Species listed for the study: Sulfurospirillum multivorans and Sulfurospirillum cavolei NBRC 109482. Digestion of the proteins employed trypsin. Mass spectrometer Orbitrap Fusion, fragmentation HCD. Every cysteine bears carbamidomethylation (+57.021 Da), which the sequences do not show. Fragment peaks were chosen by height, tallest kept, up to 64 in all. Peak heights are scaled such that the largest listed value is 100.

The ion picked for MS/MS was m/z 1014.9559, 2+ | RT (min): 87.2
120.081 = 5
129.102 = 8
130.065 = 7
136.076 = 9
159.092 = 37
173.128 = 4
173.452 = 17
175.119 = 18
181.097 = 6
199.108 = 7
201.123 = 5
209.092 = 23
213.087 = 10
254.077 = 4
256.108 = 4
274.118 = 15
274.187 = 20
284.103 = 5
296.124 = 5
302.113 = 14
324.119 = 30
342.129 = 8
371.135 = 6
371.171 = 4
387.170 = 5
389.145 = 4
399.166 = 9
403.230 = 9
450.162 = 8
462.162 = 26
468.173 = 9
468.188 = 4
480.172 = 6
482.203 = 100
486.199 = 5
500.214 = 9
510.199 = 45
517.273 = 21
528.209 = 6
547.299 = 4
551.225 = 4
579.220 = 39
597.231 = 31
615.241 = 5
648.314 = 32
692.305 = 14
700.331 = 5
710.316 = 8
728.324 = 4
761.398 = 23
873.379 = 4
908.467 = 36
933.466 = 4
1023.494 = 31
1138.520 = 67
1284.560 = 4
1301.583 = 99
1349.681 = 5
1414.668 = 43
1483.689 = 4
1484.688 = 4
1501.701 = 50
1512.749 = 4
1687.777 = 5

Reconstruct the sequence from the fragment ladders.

The precursor sits at m/z 1014.9559 with charge 2+, so the neutral mass is 2027.897 Da.

With water plus a proton (19.018) as the starting point, the y ladder from the C-terminus reads:
y1 175.119: +156.101 = R
y2 274.187: +99.068 = V
y3 403.230: +129.043 = E
y4 517.273: +114.043 = N
y5 648.314: +131.041 = M
y6 761.398: +113.084 = L/I
y7 908.467: +147.069 = F
y8 1023.494: +115.027 = D
y9 1138.520: +115.026 = D
y10 1301.583: +163.063 = Y
y11 1414.668: +113.085 = L/I
y12 1501.701: +87.033 = S
y13 1687.777: +186.076 = W
From the last y ion to the whole peptide (MH+): 341.13 = unidentified residues

b ions read from the N-terminal end; the starting point is a proton (1.007):
b? 342.129: +341.122 = unidentified residues
b? 528.209: +186.080 = W
b? 615.241: +87.032 = S
b? 728.324: +113.083 = L/I

Partial sequence: <341.122>WSLYDDFLMNEVR. Mass does not tell L from I, so L stands for either.

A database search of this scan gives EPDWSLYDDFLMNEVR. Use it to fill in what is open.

341.122 = EPD (calculated 341.122)
The whole peptide comes to 2027.893 Da, against 2027.897 measured.

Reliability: firm, 99%
Assignments:
* 120.081 = imm(F)
* 136.076 = imm(Y)
* 159.092 = imm(W)
* 173.128 = int. SL-28
* 175.119 = y1
* 199.108 = a2
* 201.123 = int. SL
* 209.092 = b2-18
* 213.087 = int. PD
* 256.108 = int. WS-18
* 274.118 = int. WS
* 274.187 = y2
* 302.113 = int. DW
* 324.119 = b3-18
* 342.129 = b3
* 371.135 = int. DWS-18
* 389.145 = int. DWS
* 399.166 = int. PDW
* 403.230 = y3
* 486.199 = int. PDWS
* 500.214 = a4
* 510.199 = b4-18
* 517.273 = y4
* 528.209 = b4
* 597.231 = b5-18
* 615.241 = b5
* 648.314 = y5
* 700.331 = a6
* 710.316 = b6-18
* 728.324 = b6
* 761.398 = y6
* 873.379 = b7-18
* 908.467 = y7
* 1023.494 = y8
* 1138.520 = y9
* 1284.560 = y10-17
* 1301.583 = y10
* 1414.668 = y11
* 1483.689 = y12-18
* 1484.688 = y12-18 iso1
* 1501.701 = y12
* 1687.777 = y13